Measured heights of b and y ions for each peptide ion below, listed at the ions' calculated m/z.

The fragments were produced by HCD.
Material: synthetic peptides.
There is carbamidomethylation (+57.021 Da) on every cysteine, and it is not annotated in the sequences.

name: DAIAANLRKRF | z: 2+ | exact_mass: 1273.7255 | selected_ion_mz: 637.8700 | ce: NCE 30
"peak_mz","Abund","Annotation"
"166.086","4","y(1)"
"187.071","8","b(2)"
"300.155","11","b(3)"
"322.187","4","y(2)"
"360.237","1","y(5)²⁺"
"371.193","6","b(4)"
"442.230","2","b(5)"
"450.282","7","y(3)"
"452.777","1","y(7)²⁺"
"488.296","4","y(8)²⁺"
"544.838","4","y(9)²⁺"
"555.331","27","b(10)²⁺"
"580.357","100","y(10)²⁺"
"606.383","3","y(4)"
"825.458","3","b(8)"
"953.553","3","b(9)"
"975.585","3","y(8)"
$$$$

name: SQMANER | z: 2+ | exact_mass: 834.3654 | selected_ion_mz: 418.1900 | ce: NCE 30
"peak_mz","Abund","Annotation"
"175.119","13","y(1)"
"216.098","39","b(2)"
"304.162","3","y(2)"
"347.138","2","b(3)"
"418.204","23","y(3)"
"489.242","38","y(4)"
"620.282","100","y(5)"
$$$$

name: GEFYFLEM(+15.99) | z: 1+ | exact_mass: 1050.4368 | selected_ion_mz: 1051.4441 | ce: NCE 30
"peak_mz","Abund","Annotation"
"166.053","47","y(1)"
"187.071","15","b(2)"
"295.096","42","y(2)"
"334.140","100","b(3)"
"408.180","30","y(3)"
"497.203","19","b(4)"
"555.248","18","y(4)"
"644.271","13","b(5)"
$$$$

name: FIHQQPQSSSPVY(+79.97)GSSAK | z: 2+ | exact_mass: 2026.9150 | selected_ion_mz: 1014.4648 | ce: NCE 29
"peak_mz","Abund","Annotation"
"147.113","6","y(1)"
"218.150","7","y(2)"
"305.182","10","y(3)"
"398.219","65","b(3)"
"449.235","25","y(5)"
"526.277","44","b(4)"
"619.302","8","b(11)²⁺"
"654.336","100","b(5)"
"692.265","21","y(6)"
"879.447","10","b(7)"
"884.389","71","y(16)²⁺"
"888.386","40","y(8)"
"940.931","4","y(17)²⁺"
"941.412","6","b(17)²⁺"
"966.479","8","b(8)"
"975.418","15","y(9)"
"1062.450","13","y(10)"
"1140.543","13","b(10)"
"1149.482","18","y(11)"
"1374.594","76","y(13)"
$$$$